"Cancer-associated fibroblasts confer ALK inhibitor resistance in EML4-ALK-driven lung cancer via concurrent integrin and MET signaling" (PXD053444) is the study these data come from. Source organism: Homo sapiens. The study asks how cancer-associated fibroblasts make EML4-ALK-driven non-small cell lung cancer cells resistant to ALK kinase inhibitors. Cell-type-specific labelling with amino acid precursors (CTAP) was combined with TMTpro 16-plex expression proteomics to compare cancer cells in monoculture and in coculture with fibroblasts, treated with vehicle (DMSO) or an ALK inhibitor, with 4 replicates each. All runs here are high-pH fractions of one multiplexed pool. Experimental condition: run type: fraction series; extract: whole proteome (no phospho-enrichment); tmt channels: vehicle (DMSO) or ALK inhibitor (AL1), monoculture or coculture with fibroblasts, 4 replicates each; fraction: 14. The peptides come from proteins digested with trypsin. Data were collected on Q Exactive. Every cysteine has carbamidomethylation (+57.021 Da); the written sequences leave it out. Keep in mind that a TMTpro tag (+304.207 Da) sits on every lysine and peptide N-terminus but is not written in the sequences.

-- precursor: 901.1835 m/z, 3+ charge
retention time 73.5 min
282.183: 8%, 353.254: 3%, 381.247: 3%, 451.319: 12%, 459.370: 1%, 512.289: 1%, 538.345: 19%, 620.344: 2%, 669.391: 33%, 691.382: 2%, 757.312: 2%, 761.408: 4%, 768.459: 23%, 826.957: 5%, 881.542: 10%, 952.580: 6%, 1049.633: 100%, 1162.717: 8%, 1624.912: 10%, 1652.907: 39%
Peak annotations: 451.319 y1 +K | 538.345 y2 +S | 669.391 y3 +M | 768.459 y4 +V | 881.542 y5 +L | 952.580 y6 +A | 1049.633 y7 +P | 1162.717 y8 +L | 620.344 b8^2 | 691.382 b10^2 +AA | 1652.907 b13 +SAL | 826.957 b13^2 | 761.408 b12-H2O^2 | 1624.912 a13 | 282.183 int ALP | 381.247 int PALV | 512.289 int PALVM
Matches:
1. RYAICSALAASALPALVMSK (firm)
Monoisotopic mass: 2700.5316 Da; Precursor mass error: -1.1 ppm; Share of listed intensity explained: 98%; Cleavages seen: 10 of 19; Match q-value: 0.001; Source protein: Large ribosomal subunit protein uL4 (RPL4, P36578); Precursor neutral mass: 2700.529 Da; Residues whose order the peaks leave open: R1-L8, S11-A12